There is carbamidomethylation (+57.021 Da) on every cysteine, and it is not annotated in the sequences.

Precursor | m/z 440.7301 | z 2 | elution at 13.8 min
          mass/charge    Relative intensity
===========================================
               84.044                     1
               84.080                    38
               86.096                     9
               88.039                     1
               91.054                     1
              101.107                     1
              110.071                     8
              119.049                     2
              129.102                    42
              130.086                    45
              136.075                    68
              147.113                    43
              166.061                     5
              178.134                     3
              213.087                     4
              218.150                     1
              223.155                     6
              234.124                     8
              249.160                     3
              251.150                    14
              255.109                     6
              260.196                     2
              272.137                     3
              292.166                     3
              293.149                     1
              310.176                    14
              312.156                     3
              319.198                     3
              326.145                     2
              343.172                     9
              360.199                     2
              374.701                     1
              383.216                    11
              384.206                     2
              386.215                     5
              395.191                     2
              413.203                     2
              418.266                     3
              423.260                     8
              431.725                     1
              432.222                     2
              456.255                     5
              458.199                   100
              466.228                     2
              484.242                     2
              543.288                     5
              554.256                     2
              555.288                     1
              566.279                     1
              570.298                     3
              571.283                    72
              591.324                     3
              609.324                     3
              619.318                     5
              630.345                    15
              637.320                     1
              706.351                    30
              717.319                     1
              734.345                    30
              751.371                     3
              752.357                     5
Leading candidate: DRADLYK (confidence 0.99)
Mods: none
Monoisotopic mass: 879.4450 Da
Error: +0.7 ppm
Explained intensity: 82%
Backbone bonds with an ion: 6 of 6
Ions assigned: 458.199 is b4; 571.283 is b5; 136.075 is immonium Y; 130.086 is y1-NH3; 147.113 is y1; 129.102 is y1-H2O; 84.080 is immonium K-NH3; 734.345 is b6; 706.351 is a6; 310.176 is y2; 383.216 is y6(2+); 86.096 is immonium L/I; 343.172 is b3; 423.260 is y3; 255.109 is b2-NH3; 456.255 is int. RADL; 543.288 is a5; 272.137 is b2; 609.324 is y5; 292.166 is y2-H2O; 554.256 is b5-NH3; 326.145 is b3-NH3; 431.725 is parent-H2O(2+); 293.149 is y2-NH3; 717.319 is b6-NH3; 88.039 is a1; 101.107 is immonium K; 374.701 is y6-NH3(2+)

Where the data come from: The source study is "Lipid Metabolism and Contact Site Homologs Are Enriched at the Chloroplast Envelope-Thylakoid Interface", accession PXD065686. The sample was prepared from Lathyrus oleraceus. Conditions of this sample: material: chloroplast membrane fraction; extract: sucrose gradient membrane fraction, in-gel tryptic digest. The digesting enzyme was trypsin. Measured on Orbitrap Eclipse.